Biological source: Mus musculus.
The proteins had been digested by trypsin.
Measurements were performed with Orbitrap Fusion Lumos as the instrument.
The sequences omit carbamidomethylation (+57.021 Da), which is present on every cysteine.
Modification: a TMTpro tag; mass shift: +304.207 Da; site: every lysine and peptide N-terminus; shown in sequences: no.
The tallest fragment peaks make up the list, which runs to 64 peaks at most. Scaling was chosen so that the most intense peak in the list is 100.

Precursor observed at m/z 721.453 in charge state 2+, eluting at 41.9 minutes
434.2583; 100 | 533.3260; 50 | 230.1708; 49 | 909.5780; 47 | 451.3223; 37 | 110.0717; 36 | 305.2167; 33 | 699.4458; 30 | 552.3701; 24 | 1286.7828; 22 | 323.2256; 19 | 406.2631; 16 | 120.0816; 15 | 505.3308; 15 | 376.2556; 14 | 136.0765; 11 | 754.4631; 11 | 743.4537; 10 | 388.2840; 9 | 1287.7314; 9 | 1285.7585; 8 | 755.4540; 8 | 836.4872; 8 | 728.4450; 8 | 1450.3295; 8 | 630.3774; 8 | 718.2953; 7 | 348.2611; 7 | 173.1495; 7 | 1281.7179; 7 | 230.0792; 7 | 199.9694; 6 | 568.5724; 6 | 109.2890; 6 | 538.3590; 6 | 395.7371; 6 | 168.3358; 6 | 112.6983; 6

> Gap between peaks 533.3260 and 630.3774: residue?
The separation is 97.0514, consistent with proline (P) at residue mass 97.0528.

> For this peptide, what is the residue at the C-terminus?
Lysine (K)

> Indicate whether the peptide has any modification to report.
No reportable modification.

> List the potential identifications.
EVPIFTK 0.99

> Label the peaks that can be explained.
{"120.0816": "F immonium", "305.2167": "tag ion", "406.2631": "a1+", "434.2583": "b1+", "451.3223": "y1+", "505.3308": "a2+", "533.3260": "b2+", "552.3701": "y2+", "630.3774": "b3+", "699.4458": "y3+", "743.4537": "b4+", "909.5780": "y5+"}

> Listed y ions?
y1, y2, y3 and y5.

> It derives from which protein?
Vacuolar protein sorting-associated protein 18 homolog (Vps18, Q8R307), residues 40 to 46.

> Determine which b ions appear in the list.
b1, b2, b3 and b4.